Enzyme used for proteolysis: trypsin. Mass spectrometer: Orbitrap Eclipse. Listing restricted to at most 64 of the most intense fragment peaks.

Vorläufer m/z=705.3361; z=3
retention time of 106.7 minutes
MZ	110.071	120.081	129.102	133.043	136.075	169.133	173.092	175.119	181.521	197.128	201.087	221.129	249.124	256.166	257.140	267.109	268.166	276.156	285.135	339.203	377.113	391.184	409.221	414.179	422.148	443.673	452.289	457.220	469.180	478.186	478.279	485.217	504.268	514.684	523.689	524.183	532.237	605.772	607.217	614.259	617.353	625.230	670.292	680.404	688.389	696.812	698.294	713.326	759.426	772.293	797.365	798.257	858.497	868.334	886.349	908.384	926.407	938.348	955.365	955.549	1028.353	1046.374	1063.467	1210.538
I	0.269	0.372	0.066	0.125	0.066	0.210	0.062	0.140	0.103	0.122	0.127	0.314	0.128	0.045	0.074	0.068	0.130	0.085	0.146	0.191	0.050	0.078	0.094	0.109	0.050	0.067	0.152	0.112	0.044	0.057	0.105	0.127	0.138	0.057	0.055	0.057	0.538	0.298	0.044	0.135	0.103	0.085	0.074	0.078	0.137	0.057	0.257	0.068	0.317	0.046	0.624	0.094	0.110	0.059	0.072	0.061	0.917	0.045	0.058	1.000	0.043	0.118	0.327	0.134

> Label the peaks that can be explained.
276.16 (y2) | 391.18 (y3) | 504.27 (y4) | 617.35 (y5) | 688.39 (y6) | 759.43 (y7) | 858.50 (y8) | 955.55 (y9) | 478.28 (y9 2+) | 249.12 (b2) | 625.23 (b5) | 772.29 (b6) | 886.35 (b7) | 1046.37 (b8) | 129.10 (y1-H2O) | 607.22 (b5-H2O) | 868.33 (b7-H2O) | 221.13 (a2) | 256.17 (int. AAI) | 268.17 (int. PVA) | 339.20 (int. PVAA) | 377.11 (int. TDC[Carbamidomethyl]) | 422.15 (int. C[Carbamidomethyl]FN) | 452.29 (int. PVAAI) | 485.22 (int. NC[Carbamidomethyl]LP) | 524.18 (int. FTDC[Carbamidomethyl]) | 120.08 (immonium F) | 133.04 (immonium C(cam))

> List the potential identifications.
TFTDC[Carbamidomethyl]FNC[Carbamidomethyl]LPVAAIIDEK - 99%

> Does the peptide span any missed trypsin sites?
The peptide contains none.